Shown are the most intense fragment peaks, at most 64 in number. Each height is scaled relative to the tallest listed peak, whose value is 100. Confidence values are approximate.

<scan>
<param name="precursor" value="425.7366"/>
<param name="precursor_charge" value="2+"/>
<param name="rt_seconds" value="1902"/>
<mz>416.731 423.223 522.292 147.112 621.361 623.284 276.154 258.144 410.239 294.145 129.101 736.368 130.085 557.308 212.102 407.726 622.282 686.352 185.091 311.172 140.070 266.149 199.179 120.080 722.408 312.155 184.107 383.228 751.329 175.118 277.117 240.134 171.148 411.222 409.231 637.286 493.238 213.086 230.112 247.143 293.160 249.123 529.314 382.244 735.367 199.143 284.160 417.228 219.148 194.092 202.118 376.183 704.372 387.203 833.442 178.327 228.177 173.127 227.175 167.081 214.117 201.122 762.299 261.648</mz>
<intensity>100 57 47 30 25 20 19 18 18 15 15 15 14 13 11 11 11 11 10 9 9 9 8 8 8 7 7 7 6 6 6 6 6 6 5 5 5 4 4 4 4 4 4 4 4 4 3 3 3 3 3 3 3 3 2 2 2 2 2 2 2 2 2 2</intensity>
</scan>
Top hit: QTVVFEK - 99%
Chemical formula: C39H63N9O12
Calculated mass: 849.4596 Da
Precursor error: -1.1 ppm
Matched intensity: 70%
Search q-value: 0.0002
Measured neutral mass: 849.459 Da
Ion assignments:
ion	m/z
immonium F	120.080
y1-H2O	129.101
y1-NH3	130.085
y1	147.112
int. VV-CO	171.148
int. TV-CO	173.127
int. VV	199.143
int. TV	201.122
a2	202.118
b2-H2O	212.102
b2-NH3	213.086
int. VF-CO	219.148
b2	230.112
int. VF	247.143
int. FE-CO	249.123
y2-H2O	258.144
y4^2	261.648
y2	276.154
int. FE	277.117
b3-H2O	311.172
b3-NH3	312.155
int. VFE	376.183
b4-H2O	410.239
b4-NH3	411.222
precursor-H2O^2	416.731
precursor-NH3^2	417.228
y3	423.223
y4	522.292
b5-H2O	557.308
y5	621.361
b6-H2O	686.352
y6	722.408

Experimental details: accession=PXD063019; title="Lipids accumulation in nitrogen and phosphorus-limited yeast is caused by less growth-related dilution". The study covers Yarrowia lipolytica and Rhodotorula toruloides. The sample: strain: IFO0880; material: cells; method: label-free data-dependent acquisition, Orbitrap Fusion Lumos. Protein cleavage by trypsin. These are HCD spectra.